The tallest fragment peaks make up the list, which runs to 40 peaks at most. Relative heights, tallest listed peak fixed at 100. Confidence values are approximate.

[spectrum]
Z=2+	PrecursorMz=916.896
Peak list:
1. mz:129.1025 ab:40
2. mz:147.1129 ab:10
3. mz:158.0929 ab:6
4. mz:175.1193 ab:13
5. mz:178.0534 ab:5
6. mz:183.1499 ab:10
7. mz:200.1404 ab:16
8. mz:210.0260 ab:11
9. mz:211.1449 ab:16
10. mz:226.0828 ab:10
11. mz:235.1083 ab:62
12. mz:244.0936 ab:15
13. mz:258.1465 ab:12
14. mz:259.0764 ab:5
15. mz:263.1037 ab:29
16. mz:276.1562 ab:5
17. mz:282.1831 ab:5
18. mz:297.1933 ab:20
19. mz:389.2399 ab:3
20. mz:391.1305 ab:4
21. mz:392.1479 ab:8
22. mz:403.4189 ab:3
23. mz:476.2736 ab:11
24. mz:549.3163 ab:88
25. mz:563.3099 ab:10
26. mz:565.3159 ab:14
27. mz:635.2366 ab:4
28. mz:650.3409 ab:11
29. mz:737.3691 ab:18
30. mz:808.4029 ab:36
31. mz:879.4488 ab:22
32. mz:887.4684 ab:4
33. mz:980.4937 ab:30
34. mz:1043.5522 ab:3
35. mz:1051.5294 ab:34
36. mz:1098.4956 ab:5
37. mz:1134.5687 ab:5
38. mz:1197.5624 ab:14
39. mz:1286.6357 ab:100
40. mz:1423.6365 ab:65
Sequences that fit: {"DFENEM[+15.9949]ATAASSSSLEK": 0.99}
PTMs: oxidation on M6; Matched intensity: 57%; Backbone bonds with an ion: 14 of 16; Measured neutral mass: 1831.777 Da
Assigned peaks: 1423.6365 = y14-H2O, 235.1083 = a2, 129.1025 = y1-H2O, 808.4029 = y8, 1051.5294 = y11, 980.4937 = y10, 263.1037 = b2, 879.4488 = y9, 737.3691 = y7, 244.0936 = EN internal, 258.1465 = y2-H2O, 650.3409 = y6, 476.2736 = y4, 226.0828 = EN-H2O internal, 563.3099 = y5, 147.1129 = y1, 392.1479 = b3, 1134.5687 = y12-CH4SO, 276.1562 = y2, 391.1305 = NEM[+15.9949] internal, 635.2366 = b5, 389.2399 = y3

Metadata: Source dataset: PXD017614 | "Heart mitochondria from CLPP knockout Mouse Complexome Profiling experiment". Sample species: Mus musculus. Recorded for this sample: material: heart mitochondria; extract: digitonin, BN-PAGE gel slices. Proteins were digested with trypsin. Spectra from Q Exactive. Processing: isotope clusters collapsed and converted to charge 1; other peaks left as measured.